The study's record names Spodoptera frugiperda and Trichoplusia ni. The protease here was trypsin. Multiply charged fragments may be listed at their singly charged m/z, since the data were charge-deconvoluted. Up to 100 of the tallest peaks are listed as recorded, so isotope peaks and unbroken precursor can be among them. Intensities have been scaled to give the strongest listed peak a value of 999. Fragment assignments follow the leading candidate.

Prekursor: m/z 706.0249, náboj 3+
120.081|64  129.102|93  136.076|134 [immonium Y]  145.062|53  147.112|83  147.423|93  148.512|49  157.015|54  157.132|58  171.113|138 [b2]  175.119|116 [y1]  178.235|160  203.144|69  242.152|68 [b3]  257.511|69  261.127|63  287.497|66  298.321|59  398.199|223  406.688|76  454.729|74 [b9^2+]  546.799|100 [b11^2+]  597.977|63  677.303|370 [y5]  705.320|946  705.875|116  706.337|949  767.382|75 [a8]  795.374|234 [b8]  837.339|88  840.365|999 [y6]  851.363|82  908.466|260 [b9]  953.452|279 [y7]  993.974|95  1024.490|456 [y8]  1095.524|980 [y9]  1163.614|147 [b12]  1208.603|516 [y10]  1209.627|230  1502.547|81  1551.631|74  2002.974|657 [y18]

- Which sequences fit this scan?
  IGAQSSNHLIAAIYNEQMR (99%)

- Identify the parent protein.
  GMP synthase (glutamine-hydrolyzing) (LOC113499351, A0A7E5W4L0, Trichoplusia ni), residues 178 to 196.

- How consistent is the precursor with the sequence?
  -0.1 ppm, based on a calculated m/z of 706.0250.

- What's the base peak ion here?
  Peak at m/z 840.365, assigned y6: the last 6 residues (YNEQMR), charge 1+.

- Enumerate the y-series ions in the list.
  y1, y5, y6, y7, y8, y9, y10 and y18.